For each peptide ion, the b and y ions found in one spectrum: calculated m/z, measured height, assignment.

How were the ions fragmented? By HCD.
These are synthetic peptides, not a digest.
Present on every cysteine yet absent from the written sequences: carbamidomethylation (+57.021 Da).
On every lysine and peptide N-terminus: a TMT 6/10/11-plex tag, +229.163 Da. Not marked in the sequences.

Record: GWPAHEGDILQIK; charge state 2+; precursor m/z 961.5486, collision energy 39
<pre>
{287.192, 68} [b1]
{376.276, 100} [y1]
{473.271, 90} [b2]
{489.360, 42} [y2]
{540.259, 34} [b8²⁺]
{570.324, 9} [b3]
{596.801, 5} [b9²⁺]
{617.418, 31} [y3]
{641.361, 36} [b4]
{717.372, 7} [b11²⁺]
{725.417, 9} [y11²⁺]
{730.502, 25} [y4]
{778.420, 17} [b5]
{843.586, 23} [y5]
{907.462, 17} [b6]
{964.484, 5} [b7]
{1015.635, 32} [y7]
{1079.511, 32} [b8]
{1144.677, 17} [y8]
{1192.595, 9} [b9]
{1281.736, 16} [y9]
{1305.679, 11} [b10]
{1352.774, 6} [y10]
{1433.737, 13} [b11]
{1449.826, 22} [y11]
</pre>

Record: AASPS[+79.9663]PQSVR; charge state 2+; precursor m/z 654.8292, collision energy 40
<pre>
{175.119, 55} [y1]
{274.187, 12} [y2]
{301.207, 40} [b1]
{361.219, 13} [y3]
{372.244, 50} [b2]
{459.276, 76} [b3]
{586.331, 100} [y5]
</pre>

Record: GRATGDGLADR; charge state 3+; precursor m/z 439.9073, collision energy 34
<pre>
{175.119, 73} [y1]
{222.150, 9} [b2²⁺]
{237.637, 1} [y4²⁺]
{290.146, 2} [y2]
{308.192, 2} [b4²⁺]
{336.703, 3} [b5²⁺]
{361.183, 18} [y3]
{394.217, 100} [b6²⁺]
{422.727, 16} [b7²⁺]
{474.267, 6} [y4]
{479.269, 26} [b8²⁺]
{514.788, 23} [b9²⁺]
{531.289, 54} [y5]
{572.301, 93} [b10²⁺]
{646.315, 7} [y6]
{703.337, 11} [y7]
{804.385, 3} [y8]
{875.422, 3} [y9]
</pre>

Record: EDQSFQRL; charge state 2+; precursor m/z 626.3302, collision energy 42
<pre>
{132.102, 8} [y1]
{288.203, 11} [y2]
{359.213, 30} [b1]
{416.262, 12} [y3]
{474.240, 100} [b2]
{560.783, 20} [b7²⁺]
{563.330, 5} [y4]
{602.298, 51} [b3]
{650.362, 11} [y5]
{689.330, 84} [b4]
{778.421, 57} [y6]
{836.399, 33} [b5]
{893.448, 21} [y7]
{964.457, 21} [b6]
</pre>

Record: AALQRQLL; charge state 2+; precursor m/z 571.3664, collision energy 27
<pre>
{245.186, 15} [y2]
{301.207, 28} [b1]
{372.244, 14} [b2]
{373.245, 6} [y3]
{385.248, 73} [b5²⁺]
{385.748, 19} [y6²⁺]
{449.277, 40} [b6²⁺]
{485.328, 15} [b3]
{505.819, 100} [b7²⁺]
{529.346, 8} [y4]
{613.387, 21} [b4]
{657.404, 13} [y5]
{769.488, 9} [b5]
{770.488, 12} [y6]
{841.525, 25} [y7]
</pre>

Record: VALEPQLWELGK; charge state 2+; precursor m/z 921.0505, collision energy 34
<pre>
{329.239, 35} [b1]
{376.276, 13} [y1]
{400.276, 35} [b2]
{433.297, 29} [y2]
{513.360, 35} [b3]
{546.381, 23} [y3]
{600.353, 3} [y8²⁺]
{642.402, 100} [b4]
{675.424, 16} [y4]
{861.503, 23} [y5]
{867.514, 10} [b6]
{974.587, 10} [y6]
{980.598, 13} [b7]
{1166.677, 6} [b8]
{1199.699, 68} [y8]
{1295.720, 6} [b9]
{1328.741, 13} [y9]
{1408.804, 6} [b10]
{1441.825, 6} [y10]
{1512.862, 10} [y11]
</pre>

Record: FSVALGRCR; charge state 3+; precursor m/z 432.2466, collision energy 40
<pre>
{175.119, 70} [y1]
{246.129, 2} [y3²⁺]
{274.640, 5} [y4²⁺]
{331.182, 3} [y5²⁺]
{335.150, 18} [y2]
{366.700, 6} [y6²⁺]
{377.239, 39} [b1]
{416.235, 13} [y7²⁺]
{459.751, 18} [y8²⁺]
{464.271, 100} [b2]
{548.272, 5} [y4]
{563.339, 54} [b3]
{634.376, 29} [b4]
{661.356, 5} [y5]
{732.393, 7} [y6]
{804.482, 2} [b6]
{918.494, 5} [y8]
</pre>

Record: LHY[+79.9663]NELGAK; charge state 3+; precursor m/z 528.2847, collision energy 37
<pre>
{240.660, 7} [b2²⁺]
{343.254, 10} [b1]
{362.175, 16} [b3²⁺]
{376.276, 22} [y1]
{419.197, 69} [b4²⁺]
{447.313, 18} [y2]
{480.313, 30} [b2]
{483.718, 71} [b5²⁺]
{504.334, 100} [y3]
{540.260, 5} [b6²⁺]
{568.771, 2} [b7²⁺]
{617.418, 19} [y4]
{723.343, 4} [b3]
{746.461, 4} [y5]
{837.386, 4} [b4]
{860.504, 2} [y6]
{966.428, 5} [b5]
</pre>

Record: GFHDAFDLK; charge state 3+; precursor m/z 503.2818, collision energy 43
<pre>
{286.163, 43} [b3²⁺]
{287.192, 14} [b1]
{343.677, 100} [b4²⁺]
{376.276, 30} [y1]
{379.195, 12} [b5²⁺]
{434.260, 63} [b2]
{489.360, 30} [y2]
{510.243, 2} [b7²⁺]
{571.319, 6} [b3]
{604.387, 18} [y3]
{686.346, 10} [b4]
{751.455, 6} [y4]
{757.383, 2} [b5]
{822.492, 3} [y5]
</pre>

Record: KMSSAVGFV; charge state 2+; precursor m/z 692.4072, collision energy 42
<pre>
{118.086, 4} [y1]
{265.155, 13} [y2]
{322.176, 1} [y3]
{446.770, 86} [b4²⁺]
{482.289, 100} [b5²⁺]
{531.823, 30} [b6²⁺]
{560.333, 42} [b7²⁺]
{587.428, 12} [b1]
{633.868, 2} [b8²⁺]
{718.469, 4} [b2]
{805.501, 4} [b3]
{892.533, 11} [b4]
{963.570, 14} [b5]
{1062.638, 4} [b6]
{1119.660, 5} [b7]
</pre>

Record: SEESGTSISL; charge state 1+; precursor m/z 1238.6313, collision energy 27
<pre>
{317.202, 5} [b1]
{446.245, 18} [b2]
{575.287, 35} [b3]
{662.319, 23} [b4]
{719.341, 15} [b5]
{820.389, 41} [b6]
{907.421, 61} [b7]
{1020.505, 100} [b8]
{1107.537, 46} [b9]
</pre>

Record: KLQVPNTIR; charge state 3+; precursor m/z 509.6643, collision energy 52
<pre>
{175.119, 100} [y1]
{288.203, 14} [y2]
{294.218, 56} [b1²⁺]
{350.760, 44} [b2²⁺]
{389.251, 6} [y3]
{414.789, 96} [b3²⁺]
{464.323, 9} [b4²⁺]
{503.294, 5} [y4]
{569.871, 1} [b6²⁺]
{587.428, 14} [b1]
{600.346, 14} [y5]
{699.415, 3} [y6]
{700.512, 4} [b2]
{827.473, 2} [y7]
{828.571, 6} [b3]
{940.557, 2} [y8]
</pre>